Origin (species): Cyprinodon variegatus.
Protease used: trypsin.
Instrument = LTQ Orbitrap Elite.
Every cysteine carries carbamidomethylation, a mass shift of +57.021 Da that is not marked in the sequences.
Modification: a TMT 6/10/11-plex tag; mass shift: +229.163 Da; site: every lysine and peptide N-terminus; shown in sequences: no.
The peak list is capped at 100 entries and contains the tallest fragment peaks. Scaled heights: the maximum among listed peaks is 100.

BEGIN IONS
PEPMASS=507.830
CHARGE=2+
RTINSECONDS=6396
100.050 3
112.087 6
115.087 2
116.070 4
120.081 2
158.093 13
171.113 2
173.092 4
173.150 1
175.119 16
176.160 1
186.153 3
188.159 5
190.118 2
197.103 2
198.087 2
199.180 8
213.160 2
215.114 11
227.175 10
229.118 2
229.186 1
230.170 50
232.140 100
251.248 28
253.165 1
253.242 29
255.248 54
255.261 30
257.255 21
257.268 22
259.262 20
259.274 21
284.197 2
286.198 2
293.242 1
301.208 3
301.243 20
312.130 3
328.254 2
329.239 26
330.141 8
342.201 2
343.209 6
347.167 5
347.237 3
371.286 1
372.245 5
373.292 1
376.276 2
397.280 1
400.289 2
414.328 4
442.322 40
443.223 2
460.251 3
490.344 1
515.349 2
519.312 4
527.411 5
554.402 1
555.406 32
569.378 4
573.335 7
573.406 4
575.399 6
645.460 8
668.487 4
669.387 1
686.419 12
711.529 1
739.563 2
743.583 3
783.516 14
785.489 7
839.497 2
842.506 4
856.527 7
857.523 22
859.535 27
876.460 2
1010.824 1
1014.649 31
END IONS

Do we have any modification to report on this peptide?
No, none to report.

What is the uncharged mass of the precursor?
Take the m/z, subtract 1.00728, multiply what remains by 2, and you get 1013.645 Da.

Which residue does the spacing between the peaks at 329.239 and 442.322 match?
The gap comes to 113.083. The residue that fits is leucine or isoleucine (L/I), residue mass 113.084.

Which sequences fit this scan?
1. VLLIDGR [high]

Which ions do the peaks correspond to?
112.087 (R-NH3 immonium) | 158.093 (y1-NH3) | 175.119 (y1) | 215.114 (y2-NH3) | 230.170 (cleaved tag) | 232.140 (y2) | 301.243 (a1) | 329.239 (b1) | 330.141 (y3-NH3) | 342.201 (int LID) | 347.167 (y3) | 414.328 (a2) | 442.322 (b2) | 443.223 (y4-NH3) | 460.251 (y4) | 527.411 (a3) | 555.406 (b3) | 573.335 (y5) | 668.487 (b4) | 669.387 (y6-NH3) | 686.419 (y6) | 783.516 (b5) | 1014.649 (p)

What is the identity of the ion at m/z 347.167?
m/z 347.167 corresponds to y3, i.e. the last 3 residues (DGR), charge 1+.

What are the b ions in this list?
b1, b2, b3, b4 and b5.